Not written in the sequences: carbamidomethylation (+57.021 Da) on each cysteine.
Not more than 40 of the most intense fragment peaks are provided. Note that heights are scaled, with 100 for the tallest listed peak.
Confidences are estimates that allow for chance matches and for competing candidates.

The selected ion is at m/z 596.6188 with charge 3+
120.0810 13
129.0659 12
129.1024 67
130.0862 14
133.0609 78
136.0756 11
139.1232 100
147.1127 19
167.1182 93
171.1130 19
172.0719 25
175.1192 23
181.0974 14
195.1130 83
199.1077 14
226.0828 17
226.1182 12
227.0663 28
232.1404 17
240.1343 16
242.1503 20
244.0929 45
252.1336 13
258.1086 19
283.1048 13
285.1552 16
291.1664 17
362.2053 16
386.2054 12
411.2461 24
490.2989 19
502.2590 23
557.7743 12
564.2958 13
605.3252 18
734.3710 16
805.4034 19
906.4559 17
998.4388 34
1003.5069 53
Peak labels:
ion	m/z
y1+	147.1127
y3+	291.1664
y4+	362.2053
y5+	490.2989
y6+	605.3252
y7+	734.3710
y8+	805.4034
y9+	906.4559
y10+	1003.5069
y10++	502.2590
b2+	244.0929
y1-H2O+	129.1024
y1-NH3+	130.0862
y11-H2O++	557.7743
b2-H2O+	226.0828
b2-NH3+	227.0663
b3-H2O+	283.1048
internal GNL	285.1552
Likeliest peptide: DQGNLQEPTAEDKASGK
Match probability: 0.99
Molecular formula: C72H118N22O31
Calculated monoisotopic mass: 1786.8333 Da
Precursor error: +0.7 ppm
Intensity explained: 39%
Bond coverage: 10 of 16
Species: Treponema denticola
Specificity: one end was not made by the enzyme
Order not fixed by the main ion series: D1-Q2, G3-E7, S15-G16

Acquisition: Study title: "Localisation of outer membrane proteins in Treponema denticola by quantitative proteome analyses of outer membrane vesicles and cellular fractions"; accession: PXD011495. Source species: Treponema denticola ATCC 35405. Conditions of this sample: strain: ATCC 35405. The proteins had been digested by trypsin. The mass spectrometer used was Q Exactive, with HCD as the fragmentation method.